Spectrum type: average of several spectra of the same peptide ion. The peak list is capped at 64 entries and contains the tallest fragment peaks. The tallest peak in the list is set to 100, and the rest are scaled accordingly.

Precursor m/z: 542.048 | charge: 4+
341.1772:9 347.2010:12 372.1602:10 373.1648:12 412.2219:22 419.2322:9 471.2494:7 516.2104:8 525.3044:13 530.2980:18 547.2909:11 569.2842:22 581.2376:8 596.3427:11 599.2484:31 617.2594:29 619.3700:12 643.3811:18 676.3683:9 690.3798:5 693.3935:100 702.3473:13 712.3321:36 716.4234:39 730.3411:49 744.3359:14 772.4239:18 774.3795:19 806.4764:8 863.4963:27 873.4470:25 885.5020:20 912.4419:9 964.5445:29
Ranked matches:
1) AYHGSTLISASLTGLPALHQK (prob. 99%)
Theoretical neutral mass: 2164.1641 Da | Residues the ladder does not order: A1-H3, G4-S5, I8-L12, H19-K21
Annotation:
y6 693.39
b7 730.34
b7-H2O 712.33
b6-H2O 599.25
b6 617.26
y9 964.54
y8 863.50
y3 412.22
y4 525.30
a7 702.35
y6^2 347.20
y5 596.34
int PALHQ 547.29
b3 372.16
y6-NH3 676.37
int PALH 419.23
b9-H2O 912.44
y7 806.48
b5 516.21

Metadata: The sample comes from Zea mays. The fragments were produced by CID.